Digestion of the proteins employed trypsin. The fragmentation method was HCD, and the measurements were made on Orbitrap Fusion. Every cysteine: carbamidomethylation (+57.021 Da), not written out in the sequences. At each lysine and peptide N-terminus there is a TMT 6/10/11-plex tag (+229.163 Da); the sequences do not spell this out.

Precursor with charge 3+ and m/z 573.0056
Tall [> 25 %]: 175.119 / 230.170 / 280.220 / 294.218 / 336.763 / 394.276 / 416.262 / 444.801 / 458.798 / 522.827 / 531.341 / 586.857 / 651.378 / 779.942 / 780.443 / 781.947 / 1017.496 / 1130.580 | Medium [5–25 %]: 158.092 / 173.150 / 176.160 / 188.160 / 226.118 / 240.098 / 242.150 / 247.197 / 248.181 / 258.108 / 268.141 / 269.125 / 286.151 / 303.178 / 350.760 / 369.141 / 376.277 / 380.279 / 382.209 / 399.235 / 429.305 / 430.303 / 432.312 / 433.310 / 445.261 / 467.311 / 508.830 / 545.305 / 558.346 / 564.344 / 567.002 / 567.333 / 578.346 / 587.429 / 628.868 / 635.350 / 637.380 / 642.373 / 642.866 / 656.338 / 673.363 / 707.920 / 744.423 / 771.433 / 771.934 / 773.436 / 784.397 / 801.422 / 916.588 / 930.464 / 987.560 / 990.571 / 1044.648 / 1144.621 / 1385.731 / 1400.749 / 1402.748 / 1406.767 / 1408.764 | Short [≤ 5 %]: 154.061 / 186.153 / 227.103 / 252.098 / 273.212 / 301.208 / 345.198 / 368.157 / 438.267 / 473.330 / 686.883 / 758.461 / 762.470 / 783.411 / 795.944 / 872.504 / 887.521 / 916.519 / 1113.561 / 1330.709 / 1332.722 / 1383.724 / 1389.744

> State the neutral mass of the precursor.
The neutral mass is 1715.995 Da, from (m/z − 1.00728) × 3.

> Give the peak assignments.
158.092 y1-NH3
175.119 y1
230.170 cleaved tag
240.098 int. EQ-H2O
242.150 int. LQ
258.108 int. EQ
286.151 y2-NH3
294.218 b1^2+
303.178 y2
350.760 b2^2+
394.276 b3^2+
399.235 y3-NH3
416.262 y3
458.798 b4^2+
522.827 b5^2+
545.305 y4
567.002 parent-H2O^3+
567.333 parent-NH3^3+
578.346 b6-NH3^2+
586.857 b6^2+
587.429 b1
642.373 b7-H2O^2+
642.866 b7-NH3^2+
651.378 b7^2+
656.338 y5-NH3
673.363 y5
707.920 b8^2+
783.411 y6-H2O
784.397 y6-NH3
801.422 y6
916.588 b4
930.464 y7
1017.496 y8
1044.648 b5
1113.561 y9-NH3
1130.580 y9

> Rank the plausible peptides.
KLSEQQELQR, very high

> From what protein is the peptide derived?
Spectrin repeat containing nuclear envelope protein 1 (Syne1, A0ABK0LEP2), residues 7928 to 7937; it is shared, with other genes numbering 1.